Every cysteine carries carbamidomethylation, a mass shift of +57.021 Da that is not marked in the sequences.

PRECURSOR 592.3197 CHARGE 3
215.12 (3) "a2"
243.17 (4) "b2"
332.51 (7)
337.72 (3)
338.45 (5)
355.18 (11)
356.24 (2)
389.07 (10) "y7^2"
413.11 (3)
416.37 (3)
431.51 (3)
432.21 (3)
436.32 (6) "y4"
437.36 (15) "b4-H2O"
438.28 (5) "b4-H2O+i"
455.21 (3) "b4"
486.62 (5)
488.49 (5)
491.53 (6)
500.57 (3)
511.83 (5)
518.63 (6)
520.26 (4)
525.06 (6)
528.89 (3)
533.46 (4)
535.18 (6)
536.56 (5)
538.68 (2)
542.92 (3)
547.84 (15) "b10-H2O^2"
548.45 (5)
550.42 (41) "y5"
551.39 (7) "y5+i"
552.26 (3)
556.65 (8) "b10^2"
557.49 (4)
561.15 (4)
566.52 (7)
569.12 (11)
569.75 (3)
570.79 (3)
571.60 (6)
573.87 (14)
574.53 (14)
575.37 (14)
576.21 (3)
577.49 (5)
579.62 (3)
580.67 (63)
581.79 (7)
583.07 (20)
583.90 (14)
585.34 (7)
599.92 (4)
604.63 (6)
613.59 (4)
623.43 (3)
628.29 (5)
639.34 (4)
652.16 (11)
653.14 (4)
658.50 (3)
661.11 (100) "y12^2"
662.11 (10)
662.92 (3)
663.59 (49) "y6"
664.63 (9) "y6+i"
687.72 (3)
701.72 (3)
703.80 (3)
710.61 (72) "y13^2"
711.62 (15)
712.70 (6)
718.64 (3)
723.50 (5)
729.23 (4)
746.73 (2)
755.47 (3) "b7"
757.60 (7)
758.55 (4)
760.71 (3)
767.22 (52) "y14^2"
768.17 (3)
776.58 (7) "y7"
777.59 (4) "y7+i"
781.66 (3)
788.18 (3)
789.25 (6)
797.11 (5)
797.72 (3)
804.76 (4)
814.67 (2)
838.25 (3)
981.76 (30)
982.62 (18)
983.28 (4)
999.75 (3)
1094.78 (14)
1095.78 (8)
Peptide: ELIVGKDDELLNTSTK [0.99]
Modifications: none
Calculated mass: 1773.9360 Da
Precursor mass error: +0.7 ppm
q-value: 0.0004
Precursor neutral mass: 1773.937 Da
Residues whose order the peaks leave open: E1-L2, G5-D7, D8-E9, T13-K16

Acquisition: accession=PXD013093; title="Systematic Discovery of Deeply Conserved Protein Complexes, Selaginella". The sample was prepared from Selaginella moellendorffii. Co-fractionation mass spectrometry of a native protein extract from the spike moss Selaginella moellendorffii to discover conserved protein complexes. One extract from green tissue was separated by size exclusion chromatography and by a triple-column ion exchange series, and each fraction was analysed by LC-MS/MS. Conditions of this sample: run type: fraction series; material: green tissue; extract: native protein extract, size exclusion chromatography; fraction: SEC fraction 33. Peptides were generated by digestion with trypsin. Instrument: Orbitrap Fusion Lumos. MS2 resolution: low (0.5 m/z tolerance).